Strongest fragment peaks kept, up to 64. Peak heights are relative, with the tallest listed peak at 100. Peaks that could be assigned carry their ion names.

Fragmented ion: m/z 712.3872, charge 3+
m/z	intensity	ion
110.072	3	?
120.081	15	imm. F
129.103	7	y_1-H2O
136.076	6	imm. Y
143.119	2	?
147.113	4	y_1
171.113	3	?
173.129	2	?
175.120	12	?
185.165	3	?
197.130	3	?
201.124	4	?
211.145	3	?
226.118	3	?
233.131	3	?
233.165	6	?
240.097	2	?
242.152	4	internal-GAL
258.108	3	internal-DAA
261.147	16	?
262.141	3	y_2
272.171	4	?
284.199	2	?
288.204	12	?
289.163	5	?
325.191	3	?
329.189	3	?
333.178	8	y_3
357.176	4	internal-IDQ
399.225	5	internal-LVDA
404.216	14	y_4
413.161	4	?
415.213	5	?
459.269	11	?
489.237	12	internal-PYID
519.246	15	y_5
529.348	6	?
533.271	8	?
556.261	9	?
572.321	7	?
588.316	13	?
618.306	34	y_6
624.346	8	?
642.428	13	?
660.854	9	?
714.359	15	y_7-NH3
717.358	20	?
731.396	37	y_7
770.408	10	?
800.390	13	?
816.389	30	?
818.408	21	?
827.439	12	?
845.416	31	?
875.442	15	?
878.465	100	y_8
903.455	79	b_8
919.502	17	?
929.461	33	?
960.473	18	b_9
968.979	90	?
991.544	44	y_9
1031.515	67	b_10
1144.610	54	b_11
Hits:
1. SKPYIDQAGALLFLVDAADK (0.99)
Modified residues: none
Molecular formula: C98H155N23O30
Monoisotopic mass: 2134.1310 Da
Error: +4.1 ppm
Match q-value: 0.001
Species: Toxoplasma gondii
Cleavage: one end was not made by the enzyme
Order not shown by the fragments: S1-A8

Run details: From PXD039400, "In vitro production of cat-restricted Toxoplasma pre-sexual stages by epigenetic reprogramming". The study covers Homo sapiens and Toxoplasma gondii RH. Sample details: strain: RH AP2XII-1 mAID / AP2XI-2 mAID; material: infected human foreskin fibroblast cells; genotype: AP2XII-1 and AP2XI-2 conditional double knockdown (auxin-inducible degron); treatment: indole-3-acetic acid (AP2 depletion); time: 48 h; medium: DMEM with 10% fetal bovine serum. Digest: trypsin. Instrument = Q Exactive HF.